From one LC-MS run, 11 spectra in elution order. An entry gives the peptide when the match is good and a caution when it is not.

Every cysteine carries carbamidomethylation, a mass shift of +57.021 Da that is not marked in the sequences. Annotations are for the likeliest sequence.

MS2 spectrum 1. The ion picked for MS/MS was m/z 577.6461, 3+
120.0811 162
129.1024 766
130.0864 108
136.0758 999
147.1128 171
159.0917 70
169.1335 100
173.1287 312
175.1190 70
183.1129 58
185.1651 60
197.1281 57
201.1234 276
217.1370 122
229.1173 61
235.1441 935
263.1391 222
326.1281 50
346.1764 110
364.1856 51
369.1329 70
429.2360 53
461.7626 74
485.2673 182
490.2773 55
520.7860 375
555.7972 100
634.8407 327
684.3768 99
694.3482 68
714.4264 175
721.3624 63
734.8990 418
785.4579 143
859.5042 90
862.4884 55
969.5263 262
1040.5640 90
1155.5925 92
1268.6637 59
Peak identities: 147.1128: y(1), 969.5263: y(8), 485.2673: y(8)++, 1040.5640: y(9), 520.7860: y(9)++, 1155.5925: y(10), 1268.6637: y(11), 634.8407: y(11)++, 684.3768: y(12)++, 734.8990: y(13)++, 263.1391: b(2), 364.1856: b(3), 129.1024: y(1)-H2O, 130.0864: y(1)-NH3, 346.1764: b(3)-H2O, 235.1441: a(2), 173.1287: VT-CO internal, 183.1129: VT-H2O internal, 201.1234: VT internal, 229.1173: ID internal, 429.2360: TVID internal, 120.0811: immonium F, 136.0758: immonium Y
Best match: YVTVIDAPGHRDFIK
Assignment confidence: 99%
Could also be: n/a
Mods: none
Calculated monoisotopic mass: 1729.9152 Da
Cleavage: one end was not made by the enzyme
Residues the ladder does not order: Y1-V2, P8-I14

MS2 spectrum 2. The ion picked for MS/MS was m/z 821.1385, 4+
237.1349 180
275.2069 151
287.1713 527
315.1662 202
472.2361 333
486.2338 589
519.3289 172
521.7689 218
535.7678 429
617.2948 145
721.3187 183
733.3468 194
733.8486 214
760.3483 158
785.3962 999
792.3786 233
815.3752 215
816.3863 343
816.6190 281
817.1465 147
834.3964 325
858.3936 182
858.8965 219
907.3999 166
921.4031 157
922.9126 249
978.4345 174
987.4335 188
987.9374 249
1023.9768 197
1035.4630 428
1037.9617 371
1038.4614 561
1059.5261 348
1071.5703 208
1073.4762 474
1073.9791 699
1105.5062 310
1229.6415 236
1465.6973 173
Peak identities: 275.2069: y(2), 519.3289: y(4), 1071.5703: y(9), 1229.6415: y(11), 1023.9768: y(19)++, 1105.5062: y(20)++, 721.3187: b(7), 834.3964: b(8), 486.2338: b(9)++, 535.7678: b(10)++, 617.2948: b(11)++, 760.3483: b(14)++, 816.3863: parent-NH3++++, 315.1662: VSAG internal
Best match: AGNHGFHIHVYGDNTNGCVSAGPHFNPFKK via the M+2 peak
Assignment confidence: 90%
Could also be: n/a
Mods: only the fixed ones
Calculated monoisotopic mass: 3278.5217 Da
Residues the ladder does not order: A1-H7, G12-N14, T15-V19, S20-A21, G22-N26, P27-F28

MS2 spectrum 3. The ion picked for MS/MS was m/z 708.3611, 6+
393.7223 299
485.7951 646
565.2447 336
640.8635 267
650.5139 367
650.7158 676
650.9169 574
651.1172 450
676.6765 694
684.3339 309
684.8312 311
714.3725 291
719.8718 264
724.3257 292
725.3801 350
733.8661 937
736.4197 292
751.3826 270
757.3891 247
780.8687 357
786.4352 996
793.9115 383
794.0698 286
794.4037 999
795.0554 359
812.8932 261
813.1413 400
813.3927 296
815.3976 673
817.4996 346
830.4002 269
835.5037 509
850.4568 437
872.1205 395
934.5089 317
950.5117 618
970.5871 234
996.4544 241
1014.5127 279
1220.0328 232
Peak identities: 970.5871: y(8), 485.7951: y(8)++, 793.9115: y(13)++, 850.4568: y(14)++, 950.5117: y(16)++, 872.1205: y(23)+++, 565.2447: b(4), 684.3339: b(11)++, 733.8661: b(12)++, 815.3976: b(13)++, 684.8312: b(11)++ 13C
Best match: CKFEPPIFHPNVYPSGTVCLSLLDEEKDWRPAVTIK via the M+2 peak
Assignment confidence: 60%
Could also be: n/a

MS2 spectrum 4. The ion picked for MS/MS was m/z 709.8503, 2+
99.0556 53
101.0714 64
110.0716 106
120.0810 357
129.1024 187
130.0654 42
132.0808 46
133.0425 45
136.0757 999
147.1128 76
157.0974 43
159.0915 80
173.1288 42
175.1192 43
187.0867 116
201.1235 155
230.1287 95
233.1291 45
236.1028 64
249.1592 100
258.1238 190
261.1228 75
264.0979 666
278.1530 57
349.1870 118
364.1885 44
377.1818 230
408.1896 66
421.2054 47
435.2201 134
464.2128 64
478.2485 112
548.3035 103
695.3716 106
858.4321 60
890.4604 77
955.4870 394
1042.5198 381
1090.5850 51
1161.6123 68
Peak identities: 147.1128: y(1), 435.2201: y(4), 548.3035: y(5), 695.3716: y(6), 858.4321: y(7), 955.4870: y(8), 478.2485: y(8)++, 1042.5198: y(9), 264.0979: b(2), 377.1818: b(3), 464.2128: b(4), 129.1024: y(1)-H2O, 421.2054: y(7)-NH3++, 236.1028: a(2), 349.1870: a(3), 173.1288: IS-CO internal, 201.1235: IS internal, 233.1291: PY-CO internal, 261.1228: PY internal, 364.1885: YIS internal, 408.1896: PYF internal, 120.0810: immonium F, 136.0757: immonium Y
Best match: [Carbamyl]-GYISPYFINSSK
Assignment confidence: 85%
Could also be: n/a
Mods: carbamylation on the N-terminus
Calculated monoisotopic mass: 1417.6878 Da
Residues the ladder does not order: G1-Y2, N9-S11

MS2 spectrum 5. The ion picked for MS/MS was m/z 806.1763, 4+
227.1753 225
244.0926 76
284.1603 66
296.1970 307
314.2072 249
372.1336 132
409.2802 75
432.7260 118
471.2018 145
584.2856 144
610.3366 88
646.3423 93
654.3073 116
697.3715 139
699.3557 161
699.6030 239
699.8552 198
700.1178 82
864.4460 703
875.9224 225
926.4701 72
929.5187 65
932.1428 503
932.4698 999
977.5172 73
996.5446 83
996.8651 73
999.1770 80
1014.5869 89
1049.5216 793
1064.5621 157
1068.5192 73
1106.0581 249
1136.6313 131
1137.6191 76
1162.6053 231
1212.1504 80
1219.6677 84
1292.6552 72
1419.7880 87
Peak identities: 646.3423: y(12)++, 875.9224: y(17)++, 584.2856: y(17)+++, 932.4698: y(18)++, 1049.5216: y(20)++, 1106.0581: y(21)++, 1162.6053: y(22)++, 1212.1504: y(23)++, 932.1428: y(26)+++, 227.1753: b(2), 314.2072: b(3), 296.1970: b(3)-H2O, 409.2802: b(4)-H2O, 372.1336: PNC internal, 471.2018: PNCV internal, 697.3715: PNCVIL internal
Best match: LLSLPNCVILPHIGSAEDATRTEMATLAAR via the M+1 peak
Assignment confidence: 85%
Could also be: n/a
Mods: only the fixed ones
Calculated monoisotopic mass: 3219.6744 Da
Residues the ladder does not order: P5-C7, P11-H12, G14-D18, A19-R30

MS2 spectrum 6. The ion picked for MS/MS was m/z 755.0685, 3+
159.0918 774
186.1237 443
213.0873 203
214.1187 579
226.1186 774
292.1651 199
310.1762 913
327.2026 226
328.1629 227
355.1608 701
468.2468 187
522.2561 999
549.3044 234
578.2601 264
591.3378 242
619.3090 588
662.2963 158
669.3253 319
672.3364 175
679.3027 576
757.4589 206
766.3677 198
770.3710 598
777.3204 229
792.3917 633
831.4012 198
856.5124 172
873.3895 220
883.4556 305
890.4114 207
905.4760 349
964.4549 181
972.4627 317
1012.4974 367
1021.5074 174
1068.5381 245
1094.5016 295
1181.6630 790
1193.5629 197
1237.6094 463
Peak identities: 578.2601: y(5), 679.3027: y(6), 792.3917: y(7), 905.4760: y(8), 1068.5381: y(9)
Best match: TKNFDKLSFLYLITGNMEK via the M+1 peak
Assignment confidence: 85%
Could also be: TKN[Deamidated]FDKLSFLYLITGNMEK [5%]
Mods: none
Calculated monoisotopic mass: 2261.1766 Da
Residues the ladder does not order: T1-L10, G15-K19

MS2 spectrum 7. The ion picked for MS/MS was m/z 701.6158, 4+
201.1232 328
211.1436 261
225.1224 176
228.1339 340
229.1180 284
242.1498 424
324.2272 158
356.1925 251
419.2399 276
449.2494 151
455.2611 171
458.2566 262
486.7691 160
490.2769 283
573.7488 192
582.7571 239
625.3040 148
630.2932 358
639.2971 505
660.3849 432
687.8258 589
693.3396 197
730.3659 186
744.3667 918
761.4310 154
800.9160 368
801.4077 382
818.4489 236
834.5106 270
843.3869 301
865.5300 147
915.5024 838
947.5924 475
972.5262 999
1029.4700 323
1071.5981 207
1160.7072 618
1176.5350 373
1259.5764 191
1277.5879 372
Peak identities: 419.2399: y(3), 490.2769: y(4), 660.3849: y(6), 761.4310: y(7), 818.4489: y(8), 915.5024: y(9), 458.2566: y(9)++, 972.5262: y(10), 486.7691: y(10)++, 1071.5981: y(11), 693.3396: b(6), 582.7571: b(11)++, 1277.5879: b(12), 639.2971: b(12)++, 687.8258: b(13)++, 744.3667: b(14)++, 800.9160: b(15)++, 449.2494: y(9)-H2O++, 573.7488: b(11)-H2O++, 1259.5764: b(12)-H2O, 630.2932: b(12)-H2O++, 201.1232: SL internal, 211.1436: LP internal, 242.1498: GIA internal, 324.2272: LPI internal
Best match: AHSFHLPDDGSLPIIMVGPGTGIAPFR via the M+1 peak
Assignment confidence: 99%
Could also be: n/a
Mods: none
Calculated monoisotopic mass: 2801.4323 Da
Residues the ladder does not order: A1-L6, P7-S11, G22-I23, P25-R27

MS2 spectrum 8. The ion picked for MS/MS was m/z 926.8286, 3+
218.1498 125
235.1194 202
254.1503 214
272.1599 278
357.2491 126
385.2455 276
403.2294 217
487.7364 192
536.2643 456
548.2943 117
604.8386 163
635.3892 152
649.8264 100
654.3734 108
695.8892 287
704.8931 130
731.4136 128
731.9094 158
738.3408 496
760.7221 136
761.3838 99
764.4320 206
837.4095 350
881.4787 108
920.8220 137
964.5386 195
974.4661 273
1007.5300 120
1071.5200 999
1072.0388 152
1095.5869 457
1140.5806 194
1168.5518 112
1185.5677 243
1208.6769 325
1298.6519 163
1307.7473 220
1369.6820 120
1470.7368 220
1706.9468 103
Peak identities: 218.1498: y(2), 403.2294: y(4), 738.3408: y(7), 837.4095: y(8), 974.4661: y(9), 487.7364: y(9)++, 1071.5200: y(10), 536.2643: y(10)++, 1185.5677: y(11), 1298.6519: y(12), 649.8264: y(12)++, 1369.6820: y(13), 1470.7368: y(14), 1007.5300: y(19)++, 1072.0388: y(20)++, 1140.5806: y(21)++, 272.1599: b(3), 385.2455: b(4), 635.3892: b(6), 764.4320: b(7), 964.5386: b(9), 1095.5869: b(10), 548.2943: b(10)++, 1208.6769: b(11), 604.8386: b(11)++, 1307.7473: b(12), 654.3734: b(12)++, 704.8931: b(13)++, 1706.9468: b(16), 1168.5518: y(11)-NH3, 254.1503: b(3)-H2O, 695.8892: b(13)-H2O++, 731.4136: b(14)-H2O++, 357.2491: a(4), 920.8220: parent-NH3+++, 235.1194: PH internal, 731.9094: b(14)-H2O++ 13C
Best match: ISALLHESLMLVTALNPHVGYDNAAK via the M+1 peak
Assignment confidence: 99%
Could also be: n/a
Mods: none
Calculated monoisotopic mass: 2776.4582 Da
Residues the ladder does not order: I1-A3, S8-L9, G20-D22, N23-A24, A25-K26

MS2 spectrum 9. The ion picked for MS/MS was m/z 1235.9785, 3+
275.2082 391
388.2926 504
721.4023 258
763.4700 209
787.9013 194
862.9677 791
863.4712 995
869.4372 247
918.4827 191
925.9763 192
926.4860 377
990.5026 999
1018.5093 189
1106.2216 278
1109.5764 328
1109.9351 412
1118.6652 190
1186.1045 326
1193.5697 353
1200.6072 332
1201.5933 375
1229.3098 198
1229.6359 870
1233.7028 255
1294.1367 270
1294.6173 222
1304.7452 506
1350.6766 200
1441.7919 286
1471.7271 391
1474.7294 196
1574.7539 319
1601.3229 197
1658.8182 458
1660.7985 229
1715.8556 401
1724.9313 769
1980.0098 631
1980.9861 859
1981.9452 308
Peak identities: 275.2082: y(2), 388.2926: y(3), 763.4700: y(6), 1118.6652: y(9), 1233.7028: y(10), 1304.7452: y(11), 1441.7919: y(12), 721.4023: y(12)++, 1724.9313: y(14), 862.9677: y(14)++, 1018.5093: b(9), 787.9013: b(15)++, 869.4372: b(16)++, 925.9763: b(17)++, 1980.0098: b(18), 990.5026: b(18)++, 1200.6072: b(21)++, 1601.3229: b(28)++, 1658.8182: b(29)++, 918.4827: y(15)-H2O++, 1229.3098: parent-H2O+++, 1229.6359: parent-NH3+++, 863.4712: y(14)++ 13C, 926.4860: b(17)++ 13C
Best match: YVDQGGNKRPGAFAIYLEPWHADILEFLDLKK via the M+2 peak
Assignment confidence: 90%
Could also be: n/a
Mods: none
Calculated monoisotopic mass: 3702.9199 Da
Residues the ladder does not order: Y1-R9, P10-I15, P19-W20, I24-E26, F27-L28

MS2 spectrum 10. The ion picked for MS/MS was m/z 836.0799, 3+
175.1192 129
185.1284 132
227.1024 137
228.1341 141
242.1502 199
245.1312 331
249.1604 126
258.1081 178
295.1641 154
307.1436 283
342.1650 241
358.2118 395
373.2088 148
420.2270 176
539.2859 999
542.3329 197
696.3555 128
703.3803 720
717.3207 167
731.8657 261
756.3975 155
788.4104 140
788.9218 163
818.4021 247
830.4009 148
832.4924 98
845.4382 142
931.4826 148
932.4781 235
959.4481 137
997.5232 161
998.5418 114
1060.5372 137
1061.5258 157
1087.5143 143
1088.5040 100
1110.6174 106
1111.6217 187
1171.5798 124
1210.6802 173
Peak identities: 175.1192: y(1), 717.3207: y(5), 830.4009: y(6), 959.4481: y(7), 1087.5143: y(8), 185.1284: b(2), 242.1502: b(3), 1088.5040: b(11)-NH3
Best match: ALGLVGQ[Deamidated]SFCAALQQELSEYYR via the M+2 peak
Assignment confidence: 35%
Could also be: ALGLVGQSFCAALQQELSEYYR via the M+3 peak [30%]; ALGLVGQSFCAALQ[Deamidated]QELSEYYR via the M+2 peak [15%]; ALGLVGQSFCAALQQ[Deamidated]ELSEYYR via the M+2 peak [10%]

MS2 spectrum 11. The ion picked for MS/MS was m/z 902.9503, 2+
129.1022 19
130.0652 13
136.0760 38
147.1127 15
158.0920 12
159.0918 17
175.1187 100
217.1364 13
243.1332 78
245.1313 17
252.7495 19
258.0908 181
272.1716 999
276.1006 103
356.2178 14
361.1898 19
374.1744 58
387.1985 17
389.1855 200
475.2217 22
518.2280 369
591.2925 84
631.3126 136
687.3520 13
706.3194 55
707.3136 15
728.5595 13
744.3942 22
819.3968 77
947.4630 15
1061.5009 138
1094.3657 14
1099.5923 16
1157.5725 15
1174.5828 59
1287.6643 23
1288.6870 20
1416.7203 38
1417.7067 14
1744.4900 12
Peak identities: 175.1187: y(1), 272.1716: y(2), 387.1985: y(3), 591.2925: y(5), 706.3194: y(6), 819.3968: y(7), 947.4630: y(8), 1061.5009: y(9), 1174.5828: y(10), 1287.6643: y(11), 1416.7203: y(12), 276.1006: b(2), 389.1855: b(3), 518.2280: b(4), 631.3126: b(5), 744.3942: b(6), 1099.5923: b(9), 158.0920: y(1)-NH3, 1157.5725: y(10)-NH3, 258.0908: b(2)-H2O, 361.1898: a(3), 217.1364: ML-CO internal, 243.1332: LE internal, 245.1313: ML internal, 356.2178: LEL internal, 374.1744: MLE internal
Best match: [Carbamyl]-TMLELINQLDGFDPR
Assignment confidence: 90%
Could also be: n/a
Mods: carbamylation on the N-terminus
Calculated monoisotopic mass: 1803.8825 Da
Residues the ladder does not order: T1-M2, G11-F12

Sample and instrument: The biological source of the sample is Nematostella vectensis. Protease used: trypsin. Tandem mass spectra were obtained on Q Exactive by means of HCD fragmentation.